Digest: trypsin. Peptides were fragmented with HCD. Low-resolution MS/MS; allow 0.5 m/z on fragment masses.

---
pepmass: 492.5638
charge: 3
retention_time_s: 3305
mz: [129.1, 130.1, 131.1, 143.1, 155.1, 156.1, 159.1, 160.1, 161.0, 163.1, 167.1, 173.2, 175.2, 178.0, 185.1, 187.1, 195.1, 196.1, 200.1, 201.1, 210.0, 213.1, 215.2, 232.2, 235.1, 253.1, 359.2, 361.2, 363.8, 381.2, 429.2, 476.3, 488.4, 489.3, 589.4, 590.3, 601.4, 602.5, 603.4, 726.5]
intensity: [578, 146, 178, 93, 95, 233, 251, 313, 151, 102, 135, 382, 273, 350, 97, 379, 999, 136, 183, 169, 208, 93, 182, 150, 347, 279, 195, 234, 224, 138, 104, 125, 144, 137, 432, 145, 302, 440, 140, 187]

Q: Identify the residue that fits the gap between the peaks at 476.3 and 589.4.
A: Measured gap 113.1 versus residue mass 113.1: a match to leucine or isoleucine (L/I).

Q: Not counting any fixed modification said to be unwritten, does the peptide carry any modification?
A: Yes. To be listed: carbamidomethylation on the N-terminus.

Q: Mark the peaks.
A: a1 at 131.1, b1 at 159.1, y1 at 175.2, y2-NH3 at 215.2, y2 at 232.2, b3 at 359.2, y3 at 361.2, y6^2+ at 363.8, y4 at 476.3, b4 at 488.4, y5 at 589.4, y5 isotope at 590.3, y6 at 726.5

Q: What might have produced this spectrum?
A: [Carbamidomethyl]-TSLEDFHLDEGR - good, 90%

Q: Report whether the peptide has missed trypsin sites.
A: No.